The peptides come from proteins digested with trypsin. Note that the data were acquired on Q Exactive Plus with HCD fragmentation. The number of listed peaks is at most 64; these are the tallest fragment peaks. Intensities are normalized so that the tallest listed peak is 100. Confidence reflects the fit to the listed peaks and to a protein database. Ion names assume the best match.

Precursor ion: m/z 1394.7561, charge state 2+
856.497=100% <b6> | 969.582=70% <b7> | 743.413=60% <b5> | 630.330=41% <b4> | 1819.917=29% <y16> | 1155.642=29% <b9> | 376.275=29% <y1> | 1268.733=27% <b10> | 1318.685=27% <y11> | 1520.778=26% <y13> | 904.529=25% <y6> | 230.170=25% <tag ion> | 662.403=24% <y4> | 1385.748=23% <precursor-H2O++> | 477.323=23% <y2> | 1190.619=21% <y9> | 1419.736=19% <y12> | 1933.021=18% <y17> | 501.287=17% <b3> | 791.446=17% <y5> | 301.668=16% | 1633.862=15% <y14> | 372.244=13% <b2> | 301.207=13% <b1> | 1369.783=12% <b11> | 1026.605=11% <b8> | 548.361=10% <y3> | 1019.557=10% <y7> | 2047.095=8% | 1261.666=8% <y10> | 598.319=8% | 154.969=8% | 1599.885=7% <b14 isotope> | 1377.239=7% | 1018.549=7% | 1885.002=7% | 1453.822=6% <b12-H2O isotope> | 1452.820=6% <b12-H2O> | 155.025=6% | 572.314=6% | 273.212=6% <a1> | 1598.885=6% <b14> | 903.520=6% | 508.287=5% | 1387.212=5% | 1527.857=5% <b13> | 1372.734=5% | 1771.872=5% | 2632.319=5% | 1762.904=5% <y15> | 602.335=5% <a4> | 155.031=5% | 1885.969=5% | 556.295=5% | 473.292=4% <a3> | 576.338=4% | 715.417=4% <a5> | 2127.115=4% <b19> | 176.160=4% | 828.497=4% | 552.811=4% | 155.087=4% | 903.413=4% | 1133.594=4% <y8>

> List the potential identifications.
(tmt)-AAEELILGEITTGAGNDIENATK(tmt)
Match probability: 0.99

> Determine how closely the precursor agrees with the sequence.
theoretical_mz=1394.7527; error=+2.5 ppm.

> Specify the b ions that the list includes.
b1, b2, b3, b4, b5, b6, b7, b8, b9, b10, b11, b13, b14 and b19.

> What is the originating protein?
ATP-dependent zinc metalloprotease FtsH (ftsH, A0ABX6NET4), residues 474 to 496.

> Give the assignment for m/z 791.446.
The signal at m/z 791.446 is annotated y5: the last 5 residues (ENATK), charge 1+.